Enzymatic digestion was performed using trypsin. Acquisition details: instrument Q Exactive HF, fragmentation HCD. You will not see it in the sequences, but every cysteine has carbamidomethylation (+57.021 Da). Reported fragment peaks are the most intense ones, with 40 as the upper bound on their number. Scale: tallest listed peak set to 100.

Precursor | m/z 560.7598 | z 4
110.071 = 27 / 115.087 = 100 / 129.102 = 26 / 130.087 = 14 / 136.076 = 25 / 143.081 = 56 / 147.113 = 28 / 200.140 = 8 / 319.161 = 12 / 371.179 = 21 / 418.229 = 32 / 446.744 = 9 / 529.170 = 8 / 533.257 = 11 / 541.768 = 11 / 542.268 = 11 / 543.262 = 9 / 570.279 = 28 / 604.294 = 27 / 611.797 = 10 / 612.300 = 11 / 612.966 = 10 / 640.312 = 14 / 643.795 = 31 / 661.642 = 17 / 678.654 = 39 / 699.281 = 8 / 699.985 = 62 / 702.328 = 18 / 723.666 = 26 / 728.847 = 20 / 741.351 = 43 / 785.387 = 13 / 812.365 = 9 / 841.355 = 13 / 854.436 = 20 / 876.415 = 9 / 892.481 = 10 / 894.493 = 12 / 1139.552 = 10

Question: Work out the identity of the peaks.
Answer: 147.113: y1 | 319.161: y3 | 418.229: y4 | 533.257: y5 | 604.294: y6 | 741.351: y7 | 371.179: y7(2+) | 854.436: y8 | 541.768: y10(2+) | 1139.552: y11 | 570.279: y11(2+) | 643.795: y12(2+) | 728.847: y14(2+) | 785.387: y15(2+) | 661.642: y18(3+) | 699.985: y19(3+) | 723.666: y20(3+) | 143.081: b2 | 841.355: b8 | 129.102: y1-H2O | 130.087: y1-NH3 | 611.797: y12-CH4SO(2+) | 115.087: a2 | 529.170: DM(+15.99)EH internal | 110.071: H immonium | 542.268: y10(2+) M+1 | 612.300: y12-CH4SO(2+) M+1

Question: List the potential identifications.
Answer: AADM(+15.99)EHLGIM(+15.99)GPMIHADVGDK
Probability correct: 99%
Other contenders: n/a

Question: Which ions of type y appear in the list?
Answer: y1, y3, y4, y5, y6, y7, y8, y10, y11, y12, y14, y15, y18, y19 and y20.

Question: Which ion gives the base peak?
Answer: For m/z 115.087, the assignment is a2: the first 2 residues (AA), charge 1+, minus CO.